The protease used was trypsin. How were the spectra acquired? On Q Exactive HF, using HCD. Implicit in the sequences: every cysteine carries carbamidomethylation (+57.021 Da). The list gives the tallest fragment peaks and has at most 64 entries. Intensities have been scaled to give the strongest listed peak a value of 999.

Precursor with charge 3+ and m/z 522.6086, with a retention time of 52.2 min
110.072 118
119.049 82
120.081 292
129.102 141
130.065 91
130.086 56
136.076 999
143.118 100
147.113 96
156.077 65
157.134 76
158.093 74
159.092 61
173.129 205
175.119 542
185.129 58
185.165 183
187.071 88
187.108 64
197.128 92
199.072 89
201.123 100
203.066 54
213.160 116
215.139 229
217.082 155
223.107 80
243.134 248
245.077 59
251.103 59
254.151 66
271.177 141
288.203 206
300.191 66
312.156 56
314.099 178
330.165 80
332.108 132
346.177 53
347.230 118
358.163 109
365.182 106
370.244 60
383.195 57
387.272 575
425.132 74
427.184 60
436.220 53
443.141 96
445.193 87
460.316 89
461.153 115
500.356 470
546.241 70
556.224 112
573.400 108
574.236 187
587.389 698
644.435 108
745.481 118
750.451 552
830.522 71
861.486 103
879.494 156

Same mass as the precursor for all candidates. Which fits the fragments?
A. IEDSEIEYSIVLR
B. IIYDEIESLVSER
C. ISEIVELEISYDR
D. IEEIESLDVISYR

Option: A; peptide: IEDSEIEYSIVLR.

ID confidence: 99%
Ion assignments:
- 136.076: imm(Y)
- 158.093: y1-NH3
- 173.129: internal-SI-CO
- 175.119: y1
- 185.165: internal-IV-CO
- 199.072: internal-SE-H2O
- 201.123: internal-SI
- 203.066: internal-DS
- 213.160: internal-IV
- 215.139: a2
- 217.082: internal-SE
- 223.107: internal-YS-CO
- 243.134: b2
- 245.077: internal-ED
- 251.103: internal-YS
- 271.177: y2-NH3
- 288.203: y2
- 300.191: internal-SIV
- 314.099: internal-EDS-H2O
- 330.165: a3
- 332.108: internal-EDS
- 358.163: b3
- 370.244: y3-NH3
- 387.272: y3
- 427.184: b4-H2O
- 445.193: b4
- 461.153: internal-EDSE
- 500.356: y4
- 546.241: a5
- 556.224: b5-H2O
- 574.236: b5
- 587.389: y5
- 750.451: y6
- 861.486: y7-H2O
- 879.494: y7